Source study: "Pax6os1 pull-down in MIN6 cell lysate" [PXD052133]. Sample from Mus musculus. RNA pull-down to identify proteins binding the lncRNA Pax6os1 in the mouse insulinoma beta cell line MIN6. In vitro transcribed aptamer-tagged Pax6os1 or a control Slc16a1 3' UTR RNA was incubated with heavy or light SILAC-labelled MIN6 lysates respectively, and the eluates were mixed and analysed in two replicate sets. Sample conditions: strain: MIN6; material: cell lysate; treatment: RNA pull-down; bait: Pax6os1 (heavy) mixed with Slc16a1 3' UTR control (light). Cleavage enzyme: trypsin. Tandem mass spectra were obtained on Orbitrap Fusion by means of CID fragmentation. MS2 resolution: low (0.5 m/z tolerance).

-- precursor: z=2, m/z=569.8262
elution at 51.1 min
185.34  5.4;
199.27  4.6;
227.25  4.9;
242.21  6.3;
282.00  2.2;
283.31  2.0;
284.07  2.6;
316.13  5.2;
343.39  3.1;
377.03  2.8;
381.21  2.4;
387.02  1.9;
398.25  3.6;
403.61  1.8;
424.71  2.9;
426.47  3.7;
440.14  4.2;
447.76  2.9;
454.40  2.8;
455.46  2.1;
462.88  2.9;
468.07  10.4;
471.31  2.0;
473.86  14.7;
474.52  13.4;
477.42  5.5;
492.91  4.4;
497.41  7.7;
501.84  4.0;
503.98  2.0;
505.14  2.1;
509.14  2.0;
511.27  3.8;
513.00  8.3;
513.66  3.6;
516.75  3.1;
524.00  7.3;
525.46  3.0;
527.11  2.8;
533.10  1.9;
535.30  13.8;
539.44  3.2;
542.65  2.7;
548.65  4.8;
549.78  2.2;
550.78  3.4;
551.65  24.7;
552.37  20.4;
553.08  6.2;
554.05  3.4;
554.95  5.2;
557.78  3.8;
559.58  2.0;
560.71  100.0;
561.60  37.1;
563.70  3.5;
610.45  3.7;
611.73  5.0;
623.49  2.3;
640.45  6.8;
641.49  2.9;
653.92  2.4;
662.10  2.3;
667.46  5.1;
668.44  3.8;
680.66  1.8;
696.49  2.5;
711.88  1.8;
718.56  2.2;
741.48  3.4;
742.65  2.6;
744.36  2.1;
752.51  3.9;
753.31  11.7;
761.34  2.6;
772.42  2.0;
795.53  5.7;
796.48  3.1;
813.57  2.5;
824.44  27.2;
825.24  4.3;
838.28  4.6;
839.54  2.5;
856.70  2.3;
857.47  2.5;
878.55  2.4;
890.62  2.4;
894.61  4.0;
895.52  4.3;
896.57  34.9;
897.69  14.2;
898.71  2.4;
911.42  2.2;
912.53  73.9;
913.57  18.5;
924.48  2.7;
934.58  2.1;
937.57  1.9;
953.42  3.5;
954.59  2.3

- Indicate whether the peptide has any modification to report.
  Yes, list a heavy SILAC label on R10.

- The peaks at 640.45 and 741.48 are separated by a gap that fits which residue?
  A residue mass of 101.05, that of threonine (T), matches the observed gap of 101.03.

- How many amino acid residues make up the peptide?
  The peptide has 10 residues.

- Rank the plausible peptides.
  IIGNTENLVR[Label:13C(6)15N(4)], 99%

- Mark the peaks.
  - 185.34: y1 +R[Label:13C(6)15N(4)]
- 511.27: y4 +NLV
- 640.45: y5 +E
- 741.48: y6 +T
- 912.53: y8 +GN
- 227.25: b2 +II
- 398.25: b4 +GN
- 381.21: b4-NH3
- 610.45: b6-H2O
- 937.57: b9-NH3
- 199.27: a2
- 560.71: p-H2O++
- 641.49: y5 isotope
- 913.57: y8 isotope

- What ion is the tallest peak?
  m/z 560.71 corresponds to p-H2O++, i.e. the whole peptide after loss of water.

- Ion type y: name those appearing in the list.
  y1, y4, y5, y6 and y8.

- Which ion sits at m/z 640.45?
  What appears at m/z 640.45 is y5, namely the last 5 residues (ENLVR), charge 1+.

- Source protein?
  Phosphoserine aminotransferase (Psat1, Q99K85), residues 52 to 61.